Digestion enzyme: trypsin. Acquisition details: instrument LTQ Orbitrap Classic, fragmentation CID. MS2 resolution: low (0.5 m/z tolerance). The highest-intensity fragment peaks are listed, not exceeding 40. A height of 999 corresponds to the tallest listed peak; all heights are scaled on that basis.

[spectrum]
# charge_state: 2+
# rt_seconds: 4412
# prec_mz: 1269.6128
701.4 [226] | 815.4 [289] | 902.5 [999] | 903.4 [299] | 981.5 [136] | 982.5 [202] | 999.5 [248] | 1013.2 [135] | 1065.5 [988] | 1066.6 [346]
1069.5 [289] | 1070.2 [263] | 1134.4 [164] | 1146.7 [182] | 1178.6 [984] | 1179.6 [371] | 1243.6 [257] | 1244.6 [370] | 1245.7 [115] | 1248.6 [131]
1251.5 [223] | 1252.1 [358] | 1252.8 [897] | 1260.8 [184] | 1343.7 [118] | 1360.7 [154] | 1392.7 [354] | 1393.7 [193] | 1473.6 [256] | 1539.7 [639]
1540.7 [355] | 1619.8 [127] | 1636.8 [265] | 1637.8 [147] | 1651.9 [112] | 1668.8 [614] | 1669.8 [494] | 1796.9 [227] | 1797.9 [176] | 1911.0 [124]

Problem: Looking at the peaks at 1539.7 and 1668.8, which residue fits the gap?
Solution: They sit 129.1 apart, and that matches glutamate (E) (residue mass 129.0).

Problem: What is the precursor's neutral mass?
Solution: The expression (m/z − 1.00728) × 2 evaluates to 2537.211 Da.

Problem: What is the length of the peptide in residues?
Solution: It contains 21 residues.

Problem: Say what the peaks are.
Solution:
701.4  y5+
815.4  y6+ +N
902.5  y7+ +S
1065.5  y8+ +Y
1178.6  y9+ +L
1392.7  y11+ +DV
1539.7  y12+ +F
1668.8  y13+ +E
1796.9  y14+ +K
1911.0  y15+ +N
1013.2  y16++ +N
1069.5  y17++ +L
1134.4  y18++ +E
999.5  b9+
1146.7  b10+ +F
1360.7  b12+ +DV
1473.6  b13+ +L
1636.8  b14+ +Y
981.5  b9-H2O+
982.5  b9-NH3+
1243.6  b11-H2O+
1244.6  b11-NH3+
1343.7  b12-NH3+
1619.8  b14-NH3+
1260.8  precursor-H2O++
903.4  y7+ iso1
1066.6  y8+ iso1
1179.6  y9+ iso1
1245.7  b11-NH3+ iso1
1393.7  y11+ iso1
1540.7  y12+ iso1
1637.8  b14+ iso1
1669.8  y13+ iso1
1797.9  y14+ iso1

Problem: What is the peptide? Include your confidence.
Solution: ASLELNNKEFDVLYSNYEFSR
Probability correct: 99%

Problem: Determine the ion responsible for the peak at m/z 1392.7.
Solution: What appears at m/z 1392.7 is y11+, namely the last 11 residues (DVLYSNYEFSR), charge 1+.

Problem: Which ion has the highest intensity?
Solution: The peak at m/z 902.5 is the ion y7+, which here means the last 7 residues (SNYEFSR), charge 1+.

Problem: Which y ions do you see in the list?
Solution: y5, y6, y7, y8, y9, y11, y12, y13, y14, y15, y16, y17 and y18.

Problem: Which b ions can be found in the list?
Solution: b9, b10, b12, b13 and b14.